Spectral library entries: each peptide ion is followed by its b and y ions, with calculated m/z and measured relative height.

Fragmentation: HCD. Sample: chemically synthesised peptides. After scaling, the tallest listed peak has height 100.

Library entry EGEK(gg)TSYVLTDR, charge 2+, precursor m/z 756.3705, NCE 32
175.119	17	y1
187.071	3	b2
290.146	6	y2
316.114	1	b3
391.194	27	y3
504.278	43	y4
558.252	4	b4
598.817	12	y9++
603.346	26	y5
659.299	2	b5
663.338	2	y10++
691.849	2	y11++
766.409	29	y6
853.441	77	y7
909.395	2	b7
954.489	100	y8
1008.463	2	b8
1121.547	1	b9
1196.627	10	y9

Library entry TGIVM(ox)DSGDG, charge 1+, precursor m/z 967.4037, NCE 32
159.076	6	b2
191.066	6	y2
248.088	5	y3
272.160	100	b3
335.120	9	y4
371.229	35	b4
450.147	13	y5
518.264	15	b5
597.182	34	y6
633.291	14	b6
696.250	12	y7
720.323	4	b7
892.372	6	b9

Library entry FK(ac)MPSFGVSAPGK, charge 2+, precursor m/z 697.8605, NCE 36
147.113	5	y1
204.134	8	y2
301.187	58	y3
318.181	100	b2
372.224	14	y4
449.222	14	b3
459.256	17	y5
473.753	5	y10++
539.273	1	y11++
558.325	3	y6
615.346	10	y7
762.414	6	y8
849.446	8	y9
946.499	39	y10
1077.540	13	y11

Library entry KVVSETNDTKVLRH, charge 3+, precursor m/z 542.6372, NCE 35
156.077	24	y1
228.171	8	b2
312.178	10	y2
326.716	7	y5++
327.239	8	b3
377.240	27	y6++
425.262	20	y3
434.754	2	y7++
491.775	4	y8++
524.330	40	y4
542.299	26	y9++
543.314	13	b5
606.820	11	y10++
650.336	69	y11++
652.425	15	y5
699.870	100	y12++
735.917	1	b13++
749.405	36	y13++
753.473	16	y6
868.500	9	y7
873.431	10	b8
974.479	6	b9
982.543	9	y8
1083.591	7	y9
1299.665	4	y11

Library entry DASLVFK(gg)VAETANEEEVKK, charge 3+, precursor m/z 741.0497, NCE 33
147.113	14	y1
187.071	79	b2
274.103	94	b3
275.208	29	y2
374.276	17	y3
387.187	36	b4
438.227	6	y7++
473.746	5	y8++
486.256	24	b5
503.319	19	y4
524.269	8	y9++
588.791	4	y10++
624.309	10	y11++
632.361	27	y5
673.851	11	b12++
761.404	19	y6
794.912	38	y13++
868.447	74	y14++
875.462	57	b7
917.981	41	y15++
946.484	47	y8
974.531	18	b8
1018.039	10	y17++
1047.532	55	y9
1176.574	48	y10
1247.611	100	y11
1346.680	60	y12
1588.818	4	y13

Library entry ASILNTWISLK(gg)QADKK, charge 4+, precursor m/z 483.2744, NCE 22
147.113	4	y1
159.076	10	b2
272.160	4	b3
275.208	4	y2
382.228	6	y9+++
385.245	4	b4
416.238	2	y6++
444.254	4	y10+++
461.272	2	y4
472.780	3	y7++
477.937	5	y11+++
516.296	59	y8++
553.646	8	y13+++
572.838	100	y9++
589.330	5	y5
591.340	10	y14+++
600.335	10	b6
665.878	21	y10++
716.401	9	y11++
773.423	24	y12++
786.414	3	b7
829.965	17	y13++